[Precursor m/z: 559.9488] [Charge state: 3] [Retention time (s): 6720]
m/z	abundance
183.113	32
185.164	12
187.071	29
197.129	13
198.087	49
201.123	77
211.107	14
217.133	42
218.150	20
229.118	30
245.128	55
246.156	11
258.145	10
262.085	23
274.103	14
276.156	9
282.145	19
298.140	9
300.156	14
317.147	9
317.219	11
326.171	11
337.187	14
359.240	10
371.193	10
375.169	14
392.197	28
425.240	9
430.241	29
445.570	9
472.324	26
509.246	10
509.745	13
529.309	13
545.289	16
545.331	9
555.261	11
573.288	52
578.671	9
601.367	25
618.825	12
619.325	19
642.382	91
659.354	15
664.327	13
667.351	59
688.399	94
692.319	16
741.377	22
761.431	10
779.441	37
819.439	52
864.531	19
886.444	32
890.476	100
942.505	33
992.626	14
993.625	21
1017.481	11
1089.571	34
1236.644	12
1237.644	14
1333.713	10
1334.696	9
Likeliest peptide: ASGEPFFYHPVEVAK
Certainty: 0.99
Molecular formula: C80H112N18O22
Error: +2.8 ppm
Bonds covered: 9 of 14
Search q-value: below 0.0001
Protein match: GTP pyrophosphokinase (relA, Q8KC80)
Position in protein: 49-63
Measured neutral mass: 1676.825 Da
Peak labels: 218.150 [y2]; 317.219 [y3]; 545.331 [y5]; 642.382 [y6]; 779.441 [y7]; 942.505 [y8]; 1089.571 [y9]; 545.289 [y9++]; 1236.644 [y10]; 618.825 [y10++]; 667.351 [y11++]; 201.123 [y2-NH3]; 761.431 [y7-H2O]; 198.087 [b3-H2O]; 274.103 [SGE internal]; 326.171 [PVE internal]; 392.197 [PFF internal]; 425.240 [PVEV internal]; 555.261 [PFFY internal]; 692.319 [PFFYH internal]; 619.325 [y10++ 13C]; 1237.644 [y10 13C]
Likely also present: EVAMSELLAR/2 at m/z 559.80, with 229.118 [b2]; 246.156 [y2]; 300.156 [b3]; 359.240 [y3]; 472.324 [y4]; 601.367 [y5]; 688.399 [y6]; 819.439 [y7]; 890.476 [y8]

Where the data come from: Species of origin: Chlorobaculum tepidum TLS. Label-free proteomics of the green sulfur bacterium Chlorobaculum tepidum at different metabolic states: sulfur production (10 h), start (20 h) and end (40 h) of sulfur consumption after incubation. Whole cell lysates and purified extracellular sulfur globules were analysed. Conditions of this sample: material: whole cell lysate; time: 40 hours post incubation. Peptides were produced with trypsin as the protease. The fragments were produced by HCD.